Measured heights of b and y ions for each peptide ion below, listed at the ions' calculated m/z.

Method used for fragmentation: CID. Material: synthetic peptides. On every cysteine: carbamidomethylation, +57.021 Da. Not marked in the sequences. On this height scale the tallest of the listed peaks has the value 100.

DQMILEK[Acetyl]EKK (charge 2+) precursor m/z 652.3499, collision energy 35
244.093,44.0 b2;275.208,11.0 y2;375.133,41.0 b3;404.250,4.0 y3;408.745,2.0 y6++
465.287,3.0 y7++;488.217,19.0 b4;530.807,39.0 y8++;574.356,21.0 y4;579.297,3.0 b9++
594.836,64.0 y9++;601.301,11.0 b5;703.398,39.0 y5;730.344,7.0 b6;816.483,100.0 y6
900.450,6.0 b7;929.567,57.0 y7;1029.492,22.0 b8;1060.607,36.0 y8;1157.587,6.0 b9

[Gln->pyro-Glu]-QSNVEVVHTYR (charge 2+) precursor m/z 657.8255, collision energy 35
199.071,1.0 b2;313.114,27.0 b3;338.182,10.0 y2;387.716,2.0 y6++;412.183,47.0 b4
438.714,1.0 b8++;439.230,38.0 y3;452.238,10.0 y7++;501.772,11.0 y8++;541.225,48.0 b5
558.793,12.0 y9++;570.770,2.0 b10++;576.289,96.0 y4;602.309,4.0 y10++;640.294,100.0 b6
675.357,81.0 y5;739.362,11.0 b7;774.426,52.0 y6;876.421,20.0 b8;903.468,54.0 y7
977.469,7.0 b9;1140.532,3.0 b10

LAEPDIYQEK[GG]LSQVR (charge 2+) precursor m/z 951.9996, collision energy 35
314.171,1.0 b3;402.246,5.0 y3;489.278,22.0 y4;526.251,2.0 b5;602.362,12.0 y5
639.335,4.0 b6;689.378,3.0 y10++;707.864,1.0 b11++;746.891,3.0 y11++;751.380,2.0 b12++
795.418,100.0 y12++;802.398,5.0 b7;844.500,13.0 y6;859.939,11.0 y13++;895.458,13.0 y14++
930.457,5.0 b8;973.543,13.0 y7;1059.499,4.0 b9;1101.601,21.0 y8;1264.664,27.0 y9
1301.637,4.0 b10;1377.749,6.0 y10;1414.721,6.0 b11;1492.775,1.0 y11;1501.753,3.0 b12
1589.828,5.0 y12;1629.812,2.0 b13;1728.880,5.0 b14

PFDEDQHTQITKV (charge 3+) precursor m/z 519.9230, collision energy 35
245.128,10.0 b2;246.181,7.0 y2;345.213,1.0 y6++;347.229,5.0 y3;360.155,9.0 b3
413.743,4.0 y7++;435.175,5.0 b7++;460.313,17.0 y4;477.772,25.0 y8++;485.699,6.0 b8++
489.198,5.0 b4;535.285,5.0 y9++;549.728,6.0 b9++;588.372,4.0 y5;599.807,12.0 y10++
604.225,47.0 b5;606.270,13.0 b10++;657.320,100.0 y11++;689.419,9.0 y6;720.841,10.0 b12++
730.854,28.0 y12++;826.478,2.0 y7;869.342,1.0 b7;1211.533,2.0 b10